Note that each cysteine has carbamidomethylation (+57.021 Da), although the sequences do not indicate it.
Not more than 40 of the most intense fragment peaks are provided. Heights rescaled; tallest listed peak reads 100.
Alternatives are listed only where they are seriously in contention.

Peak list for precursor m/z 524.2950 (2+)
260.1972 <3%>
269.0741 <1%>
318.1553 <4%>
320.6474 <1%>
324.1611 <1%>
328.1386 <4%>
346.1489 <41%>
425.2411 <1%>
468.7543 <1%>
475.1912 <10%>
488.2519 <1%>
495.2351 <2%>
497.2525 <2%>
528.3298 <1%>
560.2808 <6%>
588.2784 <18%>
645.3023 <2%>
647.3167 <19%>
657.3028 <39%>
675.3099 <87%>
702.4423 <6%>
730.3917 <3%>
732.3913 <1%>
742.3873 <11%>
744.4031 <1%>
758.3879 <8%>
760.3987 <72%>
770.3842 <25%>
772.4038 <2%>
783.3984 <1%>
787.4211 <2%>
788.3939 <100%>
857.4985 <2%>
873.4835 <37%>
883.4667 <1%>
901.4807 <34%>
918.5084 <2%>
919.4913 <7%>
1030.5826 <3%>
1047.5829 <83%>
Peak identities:
  260.1972 y2
  702.4423 y6
  346.1489 b3
  475.1912 b4
  588.2784 b5
  675.3099 b6
  788.3939 b7
  901.4807 b8
  328.1386 b3-H2O
  657.3028 b6-H2O
  770.3842 b7-H2O
  883.4667 b8-H2O
  318.1553 a3
  560.2808 a5
  647.3167 a6
  760.3987 a7
  873.4835 a8
  1047.5829 prec
Top candidate: HPE(-18.01)ELSLLK
Estimated probability: 85%
Calculated mass: 1046.5760 Da
Explained intensity: 91%
Bonds covered: 6 of 8
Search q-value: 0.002
Source protein: Fermitin family homolog 2 (FERMT2, Q96AC1)
Neutral mass: 1046.575 Da
Stretches of unproven order: H1-E3

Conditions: Species of origin: Homo sapiens. The digest was prepared with trypsin. Note that the instrument was timsTOF Pro. Fragments with a clear isotope pattern were recalculated as singly charged ions.